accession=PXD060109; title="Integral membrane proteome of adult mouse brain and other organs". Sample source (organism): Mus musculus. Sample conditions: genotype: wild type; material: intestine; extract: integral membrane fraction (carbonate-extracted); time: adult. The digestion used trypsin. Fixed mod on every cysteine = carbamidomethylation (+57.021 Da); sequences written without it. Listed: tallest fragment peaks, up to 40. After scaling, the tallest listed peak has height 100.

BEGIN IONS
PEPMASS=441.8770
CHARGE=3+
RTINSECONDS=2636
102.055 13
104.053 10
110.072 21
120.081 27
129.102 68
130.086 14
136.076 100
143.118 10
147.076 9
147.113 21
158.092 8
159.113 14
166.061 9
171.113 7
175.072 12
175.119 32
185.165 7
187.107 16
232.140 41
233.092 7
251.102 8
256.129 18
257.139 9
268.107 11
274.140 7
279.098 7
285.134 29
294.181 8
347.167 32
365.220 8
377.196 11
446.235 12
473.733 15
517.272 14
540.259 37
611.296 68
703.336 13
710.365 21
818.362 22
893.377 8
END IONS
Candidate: YDVKDGEAVDGR, 0.99
PTMs: none; Chemical formula: C55H86N16O22; Monoisotopic mass: 1322.6103 Da; Error: -0.8 ppm; Matched intensity: 39%; Cleavages seen: 9 of 11; Protein's organism: Mus musculus; Neutral mass: 1322.609 Da; Order not shown by the fragments: Y1-D2, G6-E7
Peaks accounted for:
  136.076 immonium Y
  232.140 y(2)
  347.167 y(3)
  175.119 y(1)
  818.362 y(8)
  473.733 y(9)^2
  517.272 y(5)
  102.055 immonium E
  703.336 y(7)
  446.235 y(4)
  251.102 a(2)
  158.092 y(1)-NH3
  279.098 b(2)
Probably mixed in: SSVAYAMR, charge 2, m/z 442.72; its peaks: b(2) 175.072, b(3) 274.140, y(3) 377.196, y(4) 540.259, y(5) 611.296, y(6) 710.365